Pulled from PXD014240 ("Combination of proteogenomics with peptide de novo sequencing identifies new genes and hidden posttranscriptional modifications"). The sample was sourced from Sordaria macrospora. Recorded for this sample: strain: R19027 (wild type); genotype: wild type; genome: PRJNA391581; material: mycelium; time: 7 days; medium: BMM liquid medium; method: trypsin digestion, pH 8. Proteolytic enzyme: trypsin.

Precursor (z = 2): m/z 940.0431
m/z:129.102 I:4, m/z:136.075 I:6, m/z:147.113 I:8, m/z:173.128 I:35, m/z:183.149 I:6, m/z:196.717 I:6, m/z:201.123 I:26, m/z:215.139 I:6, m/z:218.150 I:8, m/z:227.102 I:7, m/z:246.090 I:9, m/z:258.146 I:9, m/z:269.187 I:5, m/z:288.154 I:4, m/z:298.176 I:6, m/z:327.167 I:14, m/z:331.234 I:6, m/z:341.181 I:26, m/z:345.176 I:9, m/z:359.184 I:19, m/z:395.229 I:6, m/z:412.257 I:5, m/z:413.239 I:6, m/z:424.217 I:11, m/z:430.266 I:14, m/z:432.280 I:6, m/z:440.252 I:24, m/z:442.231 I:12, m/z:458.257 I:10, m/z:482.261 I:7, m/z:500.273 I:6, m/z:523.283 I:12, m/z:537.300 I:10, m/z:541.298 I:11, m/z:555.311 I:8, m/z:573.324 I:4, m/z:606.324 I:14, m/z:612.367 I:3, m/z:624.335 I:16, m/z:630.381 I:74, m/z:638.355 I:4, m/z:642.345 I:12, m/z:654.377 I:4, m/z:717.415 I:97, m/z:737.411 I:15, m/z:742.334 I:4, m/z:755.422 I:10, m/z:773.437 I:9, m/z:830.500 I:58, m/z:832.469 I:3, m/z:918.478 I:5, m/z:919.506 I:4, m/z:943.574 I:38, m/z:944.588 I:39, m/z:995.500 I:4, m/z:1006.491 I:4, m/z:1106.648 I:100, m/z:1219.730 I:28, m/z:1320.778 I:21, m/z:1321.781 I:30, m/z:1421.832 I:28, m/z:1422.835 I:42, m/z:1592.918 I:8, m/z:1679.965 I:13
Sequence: TVSGLTTLYLLSPTTLAK
Confidence in the match: secure
Modified residues: none | Molecular formula: C86H147N19O27 | Mass error: +0.1 ppm | Share of listed intensity explained: 72% | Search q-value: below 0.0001 | Taxon: Sordaria macrospora | Order not shown by the fragments: T1-V2, P13-T14
Ions assigned:
y1-H2O 129.102
imm Y 136.075
y1 147.113
a2 173.128
b2 201.123
internal-LT 215.139
y2 218.150
internal-SGL 258.146
b3 288.154
internal-LSP 298.176
b4-H2O 327.167
y3 331.234
b4 345.176
internal-PTTL 413.239
a5 430.266
y4 432.280
b5-H2O 440.252
b5 458.257
b6-H2O 541.298
y6-H2O 612.367
y6 630.381
b7-H2O 642.345
y7 717.415
b8-H2O 755.422
b8 773.437
y8 830.500
y9 943.574
y10 1106.648
y11 1219.730
y12 1320.778
y12 iso1 1321.781
y13 1421.832
y13 iso1 1422.835